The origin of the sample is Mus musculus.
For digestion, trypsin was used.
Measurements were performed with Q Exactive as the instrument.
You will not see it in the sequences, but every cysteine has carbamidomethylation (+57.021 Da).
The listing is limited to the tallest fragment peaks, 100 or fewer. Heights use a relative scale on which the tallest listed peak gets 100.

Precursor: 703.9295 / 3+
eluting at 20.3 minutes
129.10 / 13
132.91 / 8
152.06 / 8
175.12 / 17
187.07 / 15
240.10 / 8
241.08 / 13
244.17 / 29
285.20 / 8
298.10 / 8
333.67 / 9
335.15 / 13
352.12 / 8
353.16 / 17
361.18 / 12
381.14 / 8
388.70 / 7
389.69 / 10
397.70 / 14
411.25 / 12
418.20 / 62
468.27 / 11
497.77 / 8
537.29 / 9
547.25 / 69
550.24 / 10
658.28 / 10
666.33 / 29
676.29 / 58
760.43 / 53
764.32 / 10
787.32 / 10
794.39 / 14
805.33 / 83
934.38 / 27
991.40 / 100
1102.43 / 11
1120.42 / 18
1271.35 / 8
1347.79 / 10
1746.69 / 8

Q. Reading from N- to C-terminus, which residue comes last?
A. The residue is arginine (R).

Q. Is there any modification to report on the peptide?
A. Yes, phosphorylation on S4 and phosphorylation on S6.

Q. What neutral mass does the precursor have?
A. With 1.00728 as the proton mass, (m/z − 1.00728) × 3 = 2108.767 Da.

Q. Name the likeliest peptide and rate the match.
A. RKGS[Phospho]GS[Phospho]EQEGEEEEGGER
Conf.: 99%

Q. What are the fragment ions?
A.
ion	m/z
y1+	175.12
y3+	361.18
y4+	418.20
y5+	547.25
y6+	676.29
y7+	805.33
y8+	934.38
y9+	991.40
b2+	285.20
y6-H2O+	658.28
y7-H2O+	787.32
y10-H2O+	1102.43
b4-H3PO4+	411.25
b5-H3PO4+	468.27
b7-H3PO4+	764.32
internal-EG	187.07

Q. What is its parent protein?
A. RNA polymerase-associated protein CTR9 homolog (Ctr9, Q62018), residues 938 to 955.

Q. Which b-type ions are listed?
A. b2.